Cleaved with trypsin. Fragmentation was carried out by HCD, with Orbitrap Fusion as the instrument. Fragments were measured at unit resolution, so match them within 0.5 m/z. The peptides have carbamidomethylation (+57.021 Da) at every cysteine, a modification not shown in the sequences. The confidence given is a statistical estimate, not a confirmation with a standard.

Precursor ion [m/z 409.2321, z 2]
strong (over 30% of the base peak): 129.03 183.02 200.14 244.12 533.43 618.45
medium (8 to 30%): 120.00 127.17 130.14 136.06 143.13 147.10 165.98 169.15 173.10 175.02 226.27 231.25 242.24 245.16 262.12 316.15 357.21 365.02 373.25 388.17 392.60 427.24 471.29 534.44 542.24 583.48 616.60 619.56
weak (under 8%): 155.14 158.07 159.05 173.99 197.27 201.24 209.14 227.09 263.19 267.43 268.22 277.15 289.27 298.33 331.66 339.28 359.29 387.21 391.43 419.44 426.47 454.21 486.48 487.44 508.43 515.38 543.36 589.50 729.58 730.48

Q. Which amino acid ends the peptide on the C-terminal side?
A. K (lysine).

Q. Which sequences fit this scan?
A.
1. AQFNLPK | 0.99

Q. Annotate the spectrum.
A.
imm(F): 120.00
y1-18: 129.03
y1: 147.10
b2-17: 183.02
b2: 200.14
y2: 244.12
y3-18: 339.28
y3: 357.21
y4-17: 454.21
y4: 471.29
y5: 618.45

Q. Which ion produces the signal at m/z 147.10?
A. The ion observed at m/z 147.10 is y1. It represents the last residue (K), charge 1+.

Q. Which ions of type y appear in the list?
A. y1, y2, y3, y4 and y5.